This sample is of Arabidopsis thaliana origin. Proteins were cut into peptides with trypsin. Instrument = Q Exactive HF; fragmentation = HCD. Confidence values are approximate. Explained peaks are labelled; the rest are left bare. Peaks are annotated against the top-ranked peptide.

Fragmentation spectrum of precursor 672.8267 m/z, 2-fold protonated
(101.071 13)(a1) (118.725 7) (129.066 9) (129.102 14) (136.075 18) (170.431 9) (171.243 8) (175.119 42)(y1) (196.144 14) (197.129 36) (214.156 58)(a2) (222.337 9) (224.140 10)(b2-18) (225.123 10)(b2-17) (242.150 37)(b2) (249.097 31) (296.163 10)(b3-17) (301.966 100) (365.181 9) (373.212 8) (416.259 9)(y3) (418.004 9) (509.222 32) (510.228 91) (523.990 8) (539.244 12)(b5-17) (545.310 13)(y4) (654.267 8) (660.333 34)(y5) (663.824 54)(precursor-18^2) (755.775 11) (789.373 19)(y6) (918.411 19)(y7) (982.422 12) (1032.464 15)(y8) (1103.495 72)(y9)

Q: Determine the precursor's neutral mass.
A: From (m/z − 1.00728) × 2 we get 1343.639 Da.

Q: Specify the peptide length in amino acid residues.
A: Peptide length = 11 residues.

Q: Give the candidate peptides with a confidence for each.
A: QLANEEDEQLR
Conf.: almost certain
Could also be: n/a

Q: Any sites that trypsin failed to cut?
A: There are none.

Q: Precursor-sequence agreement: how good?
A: By calculation the m/z is 672.8231, which means an error of +5.3 ppm.

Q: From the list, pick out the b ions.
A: b2.

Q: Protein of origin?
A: Uncharacterized protein T17J13.100 (T17J13.100, Q9M1R0), residues 117 to 127; it is shared, with other genes numbering 4.